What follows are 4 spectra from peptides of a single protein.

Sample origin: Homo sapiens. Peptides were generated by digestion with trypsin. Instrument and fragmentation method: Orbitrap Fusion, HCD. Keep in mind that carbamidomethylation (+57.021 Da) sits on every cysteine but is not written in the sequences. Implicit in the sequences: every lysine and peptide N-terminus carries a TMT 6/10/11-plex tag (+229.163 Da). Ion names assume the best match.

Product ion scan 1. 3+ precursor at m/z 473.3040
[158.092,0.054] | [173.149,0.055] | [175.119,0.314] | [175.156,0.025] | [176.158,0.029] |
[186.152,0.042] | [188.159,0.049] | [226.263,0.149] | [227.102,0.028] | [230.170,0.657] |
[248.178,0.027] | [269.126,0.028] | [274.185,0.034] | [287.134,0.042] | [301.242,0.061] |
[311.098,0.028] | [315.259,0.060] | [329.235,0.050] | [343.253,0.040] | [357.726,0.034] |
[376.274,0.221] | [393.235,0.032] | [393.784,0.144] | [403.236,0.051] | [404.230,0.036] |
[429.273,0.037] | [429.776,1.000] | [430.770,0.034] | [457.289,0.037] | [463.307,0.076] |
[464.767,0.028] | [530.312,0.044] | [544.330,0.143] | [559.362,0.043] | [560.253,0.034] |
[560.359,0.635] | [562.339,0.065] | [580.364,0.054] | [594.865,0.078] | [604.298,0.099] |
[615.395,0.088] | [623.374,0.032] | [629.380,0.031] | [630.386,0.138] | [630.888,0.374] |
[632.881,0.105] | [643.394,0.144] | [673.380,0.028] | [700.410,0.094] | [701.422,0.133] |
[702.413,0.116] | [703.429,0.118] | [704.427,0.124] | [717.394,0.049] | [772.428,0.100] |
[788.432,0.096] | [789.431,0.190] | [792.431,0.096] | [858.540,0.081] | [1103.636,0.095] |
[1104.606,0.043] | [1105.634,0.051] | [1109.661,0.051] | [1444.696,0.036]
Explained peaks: [(376.274, "y1 +K"), (463.307, "y2 +S"), (560.359, "y3 +P"), (329.235, "b1 +V"), (858.540, "b4 +KGD"), (429.776, "b4^2"), (301.242, "a1"), (530.312, "int. KGD"), (230.170, "whole tag")]
Top candidate: VKGDPSK - 0.85

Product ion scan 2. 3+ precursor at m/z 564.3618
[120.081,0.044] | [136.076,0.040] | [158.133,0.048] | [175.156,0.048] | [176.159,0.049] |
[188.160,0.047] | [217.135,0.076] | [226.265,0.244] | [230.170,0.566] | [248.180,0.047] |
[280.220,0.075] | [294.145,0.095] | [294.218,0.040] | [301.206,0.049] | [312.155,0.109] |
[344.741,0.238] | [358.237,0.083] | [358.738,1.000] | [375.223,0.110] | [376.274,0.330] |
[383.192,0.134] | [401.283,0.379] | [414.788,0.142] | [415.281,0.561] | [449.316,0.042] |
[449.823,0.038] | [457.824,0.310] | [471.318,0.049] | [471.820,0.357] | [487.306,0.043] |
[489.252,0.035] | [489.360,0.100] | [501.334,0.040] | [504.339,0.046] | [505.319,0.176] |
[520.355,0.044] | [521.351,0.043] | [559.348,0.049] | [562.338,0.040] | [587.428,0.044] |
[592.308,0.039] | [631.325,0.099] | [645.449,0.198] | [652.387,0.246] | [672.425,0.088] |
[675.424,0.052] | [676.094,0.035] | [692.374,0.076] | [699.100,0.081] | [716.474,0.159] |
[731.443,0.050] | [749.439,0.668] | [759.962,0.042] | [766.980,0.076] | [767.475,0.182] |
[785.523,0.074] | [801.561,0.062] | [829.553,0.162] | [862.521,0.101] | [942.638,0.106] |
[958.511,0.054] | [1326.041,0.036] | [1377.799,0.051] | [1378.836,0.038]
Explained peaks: [(376.274, "y1 +K"), (505.319, "y2 +E"), (652.387, "y3 +F"), (749.439, "y4 +P"), (375.223, "y4^2"), (862.521, "y5 +L"), (587.428, "b1 +K"), (294.218, "b1^2"), (716.474, "b2 +E"), (358.738, "b2^2"), (829.553, "b3 +I"), (415.281, "b3^2"), (942.638, "b4 +L"), (471.820, "b4^2"), (487.306, "y2-H2O"), (801.561, "a3"), (120.081, "F immonium"), (230.170, "whole tag")]
Top candidate: KEILPFEK - 0.99

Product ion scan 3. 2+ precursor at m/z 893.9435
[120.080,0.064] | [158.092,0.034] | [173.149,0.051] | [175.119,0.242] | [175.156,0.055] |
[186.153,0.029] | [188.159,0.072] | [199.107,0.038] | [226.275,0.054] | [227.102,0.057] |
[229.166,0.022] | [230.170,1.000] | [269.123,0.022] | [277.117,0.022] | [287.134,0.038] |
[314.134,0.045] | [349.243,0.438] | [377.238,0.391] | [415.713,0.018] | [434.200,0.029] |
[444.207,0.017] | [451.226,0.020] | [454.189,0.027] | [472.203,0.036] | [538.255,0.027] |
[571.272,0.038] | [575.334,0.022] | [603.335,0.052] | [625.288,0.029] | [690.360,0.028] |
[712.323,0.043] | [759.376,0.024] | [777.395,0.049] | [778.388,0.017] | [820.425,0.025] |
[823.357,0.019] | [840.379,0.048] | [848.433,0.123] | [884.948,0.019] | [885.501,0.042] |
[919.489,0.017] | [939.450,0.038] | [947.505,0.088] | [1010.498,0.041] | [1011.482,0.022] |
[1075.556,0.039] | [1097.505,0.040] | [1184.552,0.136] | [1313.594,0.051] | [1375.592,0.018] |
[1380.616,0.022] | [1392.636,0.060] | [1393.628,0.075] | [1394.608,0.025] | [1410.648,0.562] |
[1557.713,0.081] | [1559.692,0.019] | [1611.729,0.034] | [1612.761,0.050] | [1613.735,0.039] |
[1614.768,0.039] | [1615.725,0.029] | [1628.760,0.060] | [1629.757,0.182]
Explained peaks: [(175.119, "y1 +R"), (451.226, "y3 +FE"), (538.255, "y4 +S"), (625.288, "y5 +S"), (712.323, "y6 +S"), (840.379, "y7 +Q"), (939.450, "y8 +V"), (1010.498, "y9 +A"), (1097.505, "y10 +S"), (1184.552, "y11 +S"), (1313.594, "y12 +E"), (1410.648, "y13 +P"), (377.238, "b1 +F"), (603.335, "b3 +PE"), (690.360, "b4 +S"), (777.395, "b5 +S"), (848.433, "b6 +A"), (947.505, "b7 +V"), (1075.556, "b8 +Q"), (1612.761, "b13"), (158.092, "y1-NH3"), (287.134, "y2-NH3"), (434.200, "y3-NH3"), (823.357, "y7-NH3"), (1392.636, "y13-H2O"), (1393.628, "y13-NH3"), (759.376, "b5-H2O"), (349.243, "a1"), (575.334, "a3"), (884.948, "precursor-H2O^2"), (199.107, "int. PE-CO"), (227.102, "int. PE"), (277.117, "int. FE"), (314.134, "int. PES"), (472.203, "int. PESSA"), (571.272, "int. PESSAV"), (120.080, "F immonium"), (230.170, "whole tag")]
Top candidate: FPESSAVQSSSFER - 0.99

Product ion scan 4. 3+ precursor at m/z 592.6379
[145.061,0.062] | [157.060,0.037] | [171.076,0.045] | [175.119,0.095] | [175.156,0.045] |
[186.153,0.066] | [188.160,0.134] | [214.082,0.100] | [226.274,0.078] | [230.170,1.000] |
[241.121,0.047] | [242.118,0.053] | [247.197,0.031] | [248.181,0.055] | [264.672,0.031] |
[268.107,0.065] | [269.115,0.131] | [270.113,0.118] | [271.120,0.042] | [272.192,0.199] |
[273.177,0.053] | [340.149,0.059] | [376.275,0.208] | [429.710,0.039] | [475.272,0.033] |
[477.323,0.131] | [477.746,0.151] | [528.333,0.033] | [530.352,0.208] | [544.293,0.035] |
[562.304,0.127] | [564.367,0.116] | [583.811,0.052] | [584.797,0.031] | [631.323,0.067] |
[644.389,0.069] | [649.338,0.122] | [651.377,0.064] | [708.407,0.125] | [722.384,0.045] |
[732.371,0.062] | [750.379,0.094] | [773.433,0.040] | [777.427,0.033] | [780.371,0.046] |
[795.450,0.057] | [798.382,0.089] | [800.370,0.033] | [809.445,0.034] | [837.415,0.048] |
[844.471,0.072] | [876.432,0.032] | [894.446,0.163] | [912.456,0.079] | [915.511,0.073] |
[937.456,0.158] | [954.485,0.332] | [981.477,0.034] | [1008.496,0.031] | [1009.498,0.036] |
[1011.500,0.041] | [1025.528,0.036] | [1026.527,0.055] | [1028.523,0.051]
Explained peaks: [(376.275, "y1 +K"), (477.323, "y2 +T"), (651.377, "y4 +SS"), (708.407, "y5 +G"), (795.450, "y6 +S"), (1026.527, "y9 +SGS"), (475.272, "b3 +GST"), (562.304, "b4 +S"), (649.338, "b5 +S"), (750.379, "b6 +T"), (837.415, "b7 +S"), (894.446, "b8 +G"), (981.477, "b9 +S"), (777.427, "y6-H2O"), (1008.496, "y9-H2O"), (1009.498, "y9-NH3"), (544.293, "b4-H2O"), (631.323, "b5-H2O"), (732.371, "b6-H2O"), (876.432, "b8-H2O"), (722.384, "a6"), (230.170, "whole tag")]
Top candidate: GSTSSTSGSSGSSTK - 0.99

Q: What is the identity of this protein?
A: SAFB-like transcription modulator (SLTM, Q9NWH9).

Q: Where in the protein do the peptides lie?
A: GSTSSTSGSSGSSTK (370-384), VKGDPSK (460-466), KEILPFEK (602-609), FPESSAVQSSSFER (779-792).

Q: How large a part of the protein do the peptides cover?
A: 4% (44 of 1034 residues).